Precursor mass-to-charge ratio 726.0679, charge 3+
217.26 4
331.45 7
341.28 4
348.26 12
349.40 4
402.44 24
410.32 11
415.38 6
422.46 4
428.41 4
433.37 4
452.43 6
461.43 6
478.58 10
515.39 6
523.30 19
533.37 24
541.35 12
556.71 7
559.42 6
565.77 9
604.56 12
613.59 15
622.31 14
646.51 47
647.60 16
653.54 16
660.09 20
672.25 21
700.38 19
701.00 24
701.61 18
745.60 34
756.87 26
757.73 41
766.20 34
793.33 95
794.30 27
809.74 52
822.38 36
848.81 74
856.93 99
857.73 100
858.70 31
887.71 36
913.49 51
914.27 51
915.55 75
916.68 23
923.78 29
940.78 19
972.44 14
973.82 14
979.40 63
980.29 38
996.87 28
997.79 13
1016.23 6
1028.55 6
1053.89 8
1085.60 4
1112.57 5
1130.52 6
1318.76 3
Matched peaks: 331.45 (y(3)), 402.44 (y(4)), 533.37 (y(5)), 646.51 (y(6)), 745.60 (y(7)), 858.70 (y(8)), 915.55 (y(9)), 809.74 (y(16)^2+), 973.82 (y(19)^2+), 559.42 (b(5)), 1318.76 (b(13)), 660.09 (b(13)^2+), 766.20 (b(15)^2+), 822.38 (b(16)^2+), 923.78 (b(18)^2+), 341.28 (b(3)-H2O), 428.41 (b(4)-H2O), 541.35 (b(5)-H2O), 647.60 (y(6) iso1), 916.68 (y(9) iso1)
First choice: ETQSINTSLSSLGLVIMALAK (prob. 0.99)
Modifications: none; Monoisotopic mass: 2175.1821 Da; Share of listed intensity explained: 32%; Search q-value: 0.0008; Observed mass: 2175.182 Da; Order taken from the database: E1-T2, Q3-I5, N6-L12, L19-K21

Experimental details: Sample source (organism): Gallus gallus. The digesting enzyme was trypsin. MS used: LTQ Orbitrap Velos. Fragments were measured at unit resolution, so match them within 0.5 m/z.